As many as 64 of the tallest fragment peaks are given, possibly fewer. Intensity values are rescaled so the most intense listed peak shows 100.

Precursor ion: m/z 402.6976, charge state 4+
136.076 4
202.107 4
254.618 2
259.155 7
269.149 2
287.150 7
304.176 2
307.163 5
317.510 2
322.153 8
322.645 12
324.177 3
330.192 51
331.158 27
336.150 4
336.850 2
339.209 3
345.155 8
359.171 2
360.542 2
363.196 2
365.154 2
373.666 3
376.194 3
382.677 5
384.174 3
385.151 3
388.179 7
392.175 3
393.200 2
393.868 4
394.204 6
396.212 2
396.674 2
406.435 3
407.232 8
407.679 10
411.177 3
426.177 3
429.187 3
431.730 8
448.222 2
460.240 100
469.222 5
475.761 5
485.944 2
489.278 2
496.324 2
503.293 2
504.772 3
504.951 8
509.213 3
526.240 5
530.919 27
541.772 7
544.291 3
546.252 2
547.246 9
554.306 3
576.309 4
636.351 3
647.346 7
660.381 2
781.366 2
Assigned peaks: 269.15 (y6(3+)), 431.73 (y7(2+) +G), 460.24 (y8(2+) +G), 307.16 (y8(3+)), 541.77 (y9(2+) +Y), 393.87 (y10(3+) +P), 448.22 (y11(3+) +Y), 429.19 (b3 +QHY), 526.24 (b4 +P), 345.16 (b5(2+) +Y), 373.67 (b6(2+) +G), 411.18 (b3-H2O), 509.21 (b4-NH3), 254.62 (b4-H2O(2+)), 336.15 (b5-H2O(2+)), 365.15 (b6-NH3(2+)), 136.08 (Y immonium), 394.20 (y10(3+) M+1)
Candidates, best first:
1) QHYPYGGPYDRVR - secure
Mods: none
Error: -1.7 ppm
Intensity explained: 38%
Backbone bonds with an ion: 6 of 12
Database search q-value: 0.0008
Taxon: Mus musculus

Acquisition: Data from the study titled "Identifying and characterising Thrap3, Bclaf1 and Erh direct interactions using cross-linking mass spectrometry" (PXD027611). Organism(s): Mus musculus. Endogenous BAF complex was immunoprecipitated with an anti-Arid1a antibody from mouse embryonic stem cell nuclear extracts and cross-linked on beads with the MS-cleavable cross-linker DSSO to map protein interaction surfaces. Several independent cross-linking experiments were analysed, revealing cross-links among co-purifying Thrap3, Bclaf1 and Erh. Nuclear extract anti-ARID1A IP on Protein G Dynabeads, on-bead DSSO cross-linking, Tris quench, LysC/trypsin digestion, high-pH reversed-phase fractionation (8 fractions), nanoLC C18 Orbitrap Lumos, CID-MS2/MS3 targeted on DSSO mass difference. Conditions of this sample: strain: mouse embryonic stem cells; material: nuclear extract; treatment: DSSO cross-linking; extract: anti-ARID1A immunoprecipitation, high-pH reversed-phase fractionated. Peptides were produced with trypsin as the protease. Instrument and fragmentation method: Orbitrap Fusion Lumos, CID.